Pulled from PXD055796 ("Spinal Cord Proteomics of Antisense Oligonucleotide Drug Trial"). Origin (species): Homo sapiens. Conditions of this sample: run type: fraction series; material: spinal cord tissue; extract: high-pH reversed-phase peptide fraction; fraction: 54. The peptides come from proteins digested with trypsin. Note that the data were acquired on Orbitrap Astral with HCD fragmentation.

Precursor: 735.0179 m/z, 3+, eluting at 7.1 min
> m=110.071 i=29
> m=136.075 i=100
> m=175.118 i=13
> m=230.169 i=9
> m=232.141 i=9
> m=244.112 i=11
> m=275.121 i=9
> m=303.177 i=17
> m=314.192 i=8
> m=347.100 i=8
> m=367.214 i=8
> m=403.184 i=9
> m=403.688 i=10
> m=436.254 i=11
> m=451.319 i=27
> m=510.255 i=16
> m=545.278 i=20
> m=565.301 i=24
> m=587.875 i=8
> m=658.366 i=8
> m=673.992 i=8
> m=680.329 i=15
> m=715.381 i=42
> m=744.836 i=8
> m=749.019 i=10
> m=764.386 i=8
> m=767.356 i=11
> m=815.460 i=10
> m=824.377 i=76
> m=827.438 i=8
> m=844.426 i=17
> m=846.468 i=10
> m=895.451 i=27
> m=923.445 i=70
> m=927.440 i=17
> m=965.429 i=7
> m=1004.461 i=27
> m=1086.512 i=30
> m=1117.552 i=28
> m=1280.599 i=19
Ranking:
- [TMTpro]-MEDSGVYLC[Carbamidomethyl]EGINQAGR (prob. 99%)
Mods: a TMTpro tag on the N-terminus and carbamidomethylation on C9; Formula: C85[13C]7H148N24[15N]2O32S2; Matched intensity: 71%; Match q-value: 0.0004; Residues the ladder does not order: N13-Q14
Identified fragments: 175.118 -> y1 | 232.141 -> y2 | 303.177 -> y3 | 545.278 -> y5 | 658.366 -> y6 | 715.381 -> y7 | 844.426 -> y8 | 1004.461 -> y9 | 1117.552 -> y10 | 1280.599 -> y11 | 436.254 -> b1 | 565.301 -> b2 | 680.329 -> b3 | 767.356 -> b4 | 824.377 -> b5 | 923.445 -> b6 | 1086.512 -> b7 | 895.451 -> a6 | 347.100 -> int. C[Carbamidomethyl]EG | 136.075 -> Imm-Y